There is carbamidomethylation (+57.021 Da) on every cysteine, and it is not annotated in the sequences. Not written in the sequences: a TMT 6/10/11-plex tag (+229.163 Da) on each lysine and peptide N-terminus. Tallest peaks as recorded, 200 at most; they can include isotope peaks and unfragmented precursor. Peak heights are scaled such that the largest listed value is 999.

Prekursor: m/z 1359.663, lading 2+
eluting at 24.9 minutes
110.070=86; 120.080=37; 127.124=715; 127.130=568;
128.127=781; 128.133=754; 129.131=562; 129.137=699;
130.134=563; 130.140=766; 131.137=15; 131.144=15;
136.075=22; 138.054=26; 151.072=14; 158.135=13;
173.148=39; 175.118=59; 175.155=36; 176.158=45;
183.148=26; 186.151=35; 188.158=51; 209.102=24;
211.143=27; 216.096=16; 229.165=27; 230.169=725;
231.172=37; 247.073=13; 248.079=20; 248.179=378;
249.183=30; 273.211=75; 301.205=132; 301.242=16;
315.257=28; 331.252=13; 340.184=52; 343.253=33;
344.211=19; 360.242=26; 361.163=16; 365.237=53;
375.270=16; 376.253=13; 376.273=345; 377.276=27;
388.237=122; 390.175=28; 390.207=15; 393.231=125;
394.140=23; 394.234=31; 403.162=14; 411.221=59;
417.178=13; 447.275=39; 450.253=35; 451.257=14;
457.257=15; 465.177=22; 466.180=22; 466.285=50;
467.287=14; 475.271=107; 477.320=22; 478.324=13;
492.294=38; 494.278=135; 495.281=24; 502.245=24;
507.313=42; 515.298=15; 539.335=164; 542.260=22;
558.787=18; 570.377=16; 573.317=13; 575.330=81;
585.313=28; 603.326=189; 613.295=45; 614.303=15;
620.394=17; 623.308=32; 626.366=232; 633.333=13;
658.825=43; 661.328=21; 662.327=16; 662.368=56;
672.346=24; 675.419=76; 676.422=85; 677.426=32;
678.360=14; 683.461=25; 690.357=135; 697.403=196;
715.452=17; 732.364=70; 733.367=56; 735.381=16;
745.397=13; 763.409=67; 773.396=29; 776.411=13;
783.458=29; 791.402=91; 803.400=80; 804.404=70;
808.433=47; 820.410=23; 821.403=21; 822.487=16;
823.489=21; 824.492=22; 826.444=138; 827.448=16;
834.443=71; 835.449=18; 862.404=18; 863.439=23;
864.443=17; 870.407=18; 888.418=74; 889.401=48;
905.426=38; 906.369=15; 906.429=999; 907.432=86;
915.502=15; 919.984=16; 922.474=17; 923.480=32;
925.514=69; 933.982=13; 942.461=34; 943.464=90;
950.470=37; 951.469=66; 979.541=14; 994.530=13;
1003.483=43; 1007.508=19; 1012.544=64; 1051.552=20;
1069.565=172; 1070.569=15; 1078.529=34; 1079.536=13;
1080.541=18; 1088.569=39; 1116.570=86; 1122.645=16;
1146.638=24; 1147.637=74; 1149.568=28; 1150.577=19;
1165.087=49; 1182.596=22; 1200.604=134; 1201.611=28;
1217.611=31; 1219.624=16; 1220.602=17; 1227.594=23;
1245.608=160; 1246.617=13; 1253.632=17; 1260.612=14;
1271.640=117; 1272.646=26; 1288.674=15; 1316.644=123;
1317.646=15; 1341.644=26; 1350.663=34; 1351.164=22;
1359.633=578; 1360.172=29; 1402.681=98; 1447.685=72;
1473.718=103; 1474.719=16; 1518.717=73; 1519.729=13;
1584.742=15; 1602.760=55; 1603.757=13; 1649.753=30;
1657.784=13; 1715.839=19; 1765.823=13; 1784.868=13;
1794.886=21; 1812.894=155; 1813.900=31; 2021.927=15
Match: ASSQSTDPLEAMAMGSVEASYK 99%
Calculated monoisotopic mass: 2717.3294 Da; Share of listed intensity explained: 73%; Backbone bonds with an ion: 21 of 21; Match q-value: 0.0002; Order taken from the database: none
Annotated peaks: 376.273 = y1+ | 539.335 = y2+ | 626.366 = y3+ | 697.403 = y4+ | 826.444 = y5+ | 925.514 = y6+ | 1012.544 = y7+ | 1069.565 = y8+ | 1200.604 = y9+ | 1271.640 = y10+ | 1402.681 = y11+ | 1473.718 = y12+ | 1602.760 = y13+ | 1715.839 = y14+ | 1812.894 = y15+ | 301.205 = b1+ | 388.237 = b2+ | 475.271 = b3+ | 603.326 = b4+ | 690.357 = b5+ | 791.402 = b6+ | 906.429 = b7+ | 1003.483 = b8+ | 1116.570 = b9+ | 1245.608 = b10+ | 1316.644 = b11+ | 1447.685 = b12+ | 1518.717 = b13+ | 1649.753 = b14+ | 2021.927 = b18+ | 808.433 = y5-H2O+ | 994.530 = y7-H2O+ | 1051.552 = y8-H2O+ | 1182.596 = y9-H2O+ | 1253.632 = y10-H2O+ | 1584.742 = y13-H2O+ | 1794.886 = y15-H2O+ | 457.257 = b3-H2O+ | 585.313 = b4-H2O+ | 672.346 = b5-H2O+ | 773.396 = b6-H2O+ | 888.418 = b7-H2O+ | 889.401 = b7-NH3+ | 1227.594 = b10-H2O+ | 273.211 = a1+ | 360.242 = a2+ | 447.275 = a3+ | 575.330 = a4+ | 763.409 = a6+ | 1088.569 = a9+ | 1217.611 = a10+ | 1350.663 = p-H2O++ | 183.148 = int. PL-CO | 211.143 = int. PL | 216.096 = int. SQ | 340.184 = int. PLE | 403.162 = int. EAMA | 411.221 = int. PLEA | 542.260 = int. PLEAM | 613.295 = int. PLEAMA | 136.075 = immonium Y | 230.169 = tag ion | 127.124 = reporter ion | 127.130 = reporter ion | 128.127 = reporter ion | 128.133 = reporter ion | 129.131 = reporter ion | 129.137 = reporter ion | 130.134 = reporter ion | 130.140 = reporter ion | 131.137 = reporter ion | 131.144 = reporter ion | 231.172 = tag ion 13C | 377.276 = y1+ 13C | 614.303 = int. PLEAMA 13C | 827.448 = y5+ 13C | 907.432 = b7+ 13C | 1070.569 = y8+ 13C | 1201.611 = y9+ 13C | 1246.617 = b10+ 13C | 1272.646 = y10+ 13C | 1317.646 = b11+ 13C | 1351.164 = p-H2O++ 13C | 1474.719 = y12+ 13C | 1519.729 = b13+ 13C | 1603.757 = y13+ 13C | 1813.900 = y15+ 13C

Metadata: The digestion used trypsin. Tandem mass spectra were obtained by HCD.